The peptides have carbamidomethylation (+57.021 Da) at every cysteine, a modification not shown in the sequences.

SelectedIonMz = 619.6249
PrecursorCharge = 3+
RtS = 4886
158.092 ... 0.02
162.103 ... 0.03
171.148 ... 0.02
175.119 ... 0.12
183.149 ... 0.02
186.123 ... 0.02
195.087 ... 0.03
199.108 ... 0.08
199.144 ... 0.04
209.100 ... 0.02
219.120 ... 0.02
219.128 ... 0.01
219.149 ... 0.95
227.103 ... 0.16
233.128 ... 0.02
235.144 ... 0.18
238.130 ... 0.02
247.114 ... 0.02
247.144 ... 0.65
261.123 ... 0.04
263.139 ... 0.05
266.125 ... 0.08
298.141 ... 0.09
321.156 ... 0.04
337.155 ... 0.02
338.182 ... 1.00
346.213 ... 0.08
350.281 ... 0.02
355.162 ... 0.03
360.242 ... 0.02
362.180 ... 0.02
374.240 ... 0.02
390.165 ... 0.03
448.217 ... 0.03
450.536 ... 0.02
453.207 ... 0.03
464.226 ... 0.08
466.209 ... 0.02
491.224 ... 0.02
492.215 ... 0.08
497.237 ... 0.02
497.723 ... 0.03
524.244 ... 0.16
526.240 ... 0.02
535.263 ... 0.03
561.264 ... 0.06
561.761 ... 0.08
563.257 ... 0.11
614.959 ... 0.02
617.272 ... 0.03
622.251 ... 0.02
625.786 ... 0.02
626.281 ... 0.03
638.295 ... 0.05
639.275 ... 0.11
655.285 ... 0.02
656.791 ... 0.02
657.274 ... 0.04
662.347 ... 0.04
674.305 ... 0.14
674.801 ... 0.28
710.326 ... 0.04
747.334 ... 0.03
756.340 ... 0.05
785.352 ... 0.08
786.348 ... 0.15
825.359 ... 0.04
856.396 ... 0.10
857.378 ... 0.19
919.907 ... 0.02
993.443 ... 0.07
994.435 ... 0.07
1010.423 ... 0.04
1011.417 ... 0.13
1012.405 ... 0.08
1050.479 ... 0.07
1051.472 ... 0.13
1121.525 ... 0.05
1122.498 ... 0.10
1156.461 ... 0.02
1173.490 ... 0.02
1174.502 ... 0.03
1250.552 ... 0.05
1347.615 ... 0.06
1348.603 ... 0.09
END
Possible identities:
#1 FVVYPEAGHAFN[+0.9840]ADYR - 99%
PTMs: deamidation on N12; Formula: C87H117N21O25; Calculated mass: 1855.8529 Da; Mass error: -0.0 ppm; Intensity explained: 75%; Backbone bonds with an ion: 14 of 15; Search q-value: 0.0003; Source protein: Carboxymethylenebutenolidase (Dienelactone hydrolase) (Rmet_2622, Q1LK27); Position in protein: 251-266
Assigned peaks: 338.18 y2; 219.15 a2; 247.14 b2; 674.80 y12²⁺; 857.38 y7; 235.14 internal VY-CO; 524.24 y4; 227.10 internal PE; 786.35 y6; 1051.47 y9; 175.12 y1; 563.26 internal PEAGHA; 639.28 y5; 1122.50 y10; 298.14 internal PEA; 1348.60 y12; 346.21 b3; 199.11 internal PE-CO; 266.13 internal AGH; 561.76 y10²⁺; 994.44 y8; 263.14 internal VY; 756.34 y13²⁺; 321.16 y2-NH3; 261.12 internal YP; 199.14 internal VV; 355.16 internal PEAG; 195.09 internal GH; 390.17 internal YPE; 617.27 y11-H2O²⁺; 497.72 y8²⁺; 626.28 y11²⁺; 747.33 y13-H2O²⁺; 453.21 y3; 158.09 y1-NH3; 233.13 internal YP-CO; 171.15 internal VV-CO; 622.25 y5-NH3; 526.24 y9²⁺

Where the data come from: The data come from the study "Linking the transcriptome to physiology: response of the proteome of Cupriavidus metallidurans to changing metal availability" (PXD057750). Source species: Cupriavidus metallidurans CH34. Recorded for this sample: medium: Tris-buffered mineral salt medium with sodium gluconate. Digestion was done with trypsin. MS instrument: Orbitrap Exploris 480 | fragmentation: HCD.